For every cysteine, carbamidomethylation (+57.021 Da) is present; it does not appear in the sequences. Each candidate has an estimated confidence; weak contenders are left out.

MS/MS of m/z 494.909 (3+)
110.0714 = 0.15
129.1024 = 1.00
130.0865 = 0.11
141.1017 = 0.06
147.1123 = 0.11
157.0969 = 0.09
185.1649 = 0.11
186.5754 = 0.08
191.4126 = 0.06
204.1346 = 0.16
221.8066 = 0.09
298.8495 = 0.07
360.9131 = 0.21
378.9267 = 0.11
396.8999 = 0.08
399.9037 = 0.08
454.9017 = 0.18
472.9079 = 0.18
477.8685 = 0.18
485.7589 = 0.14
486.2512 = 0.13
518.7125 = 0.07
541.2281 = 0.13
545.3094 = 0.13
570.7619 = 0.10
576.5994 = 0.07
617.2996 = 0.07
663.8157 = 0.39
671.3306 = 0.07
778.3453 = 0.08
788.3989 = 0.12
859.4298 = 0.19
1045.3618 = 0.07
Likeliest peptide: GVSVHRDDCPNVK - very likely
PTMs: only the fixed ones
Chemical formula: C60H99N21O21S
Explained intensity: 41%
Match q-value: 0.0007
From protein: GTP pyrophosphokinase (BATR1942_11530, A0ABM5LZJ3)
Observed mass: 1481.705 Da
Annotation: imm. H = 110.0714; a2 = 129.1024; y1-NH3 = 130.0865; y1 = 147.1123; b2 = 157.0969; y9++ = 570.7619; y5 = 617.2996; y11++ = 663.8157

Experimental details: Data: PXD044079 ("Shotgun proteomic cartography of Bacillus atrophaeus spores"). The sample comes from Bacillus atrophaeus ATCC 9372. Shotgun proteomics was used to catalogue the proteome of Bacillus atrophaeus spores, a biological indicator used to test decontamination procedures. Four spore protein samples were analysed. Conditions of this sample: strain: ATCC 9372; material: spores; extract: SDS-PAGE single band, trypsin digest. Peptides were generated by digestion with trypsin. The instrument in this experiment was Q Exactive HF.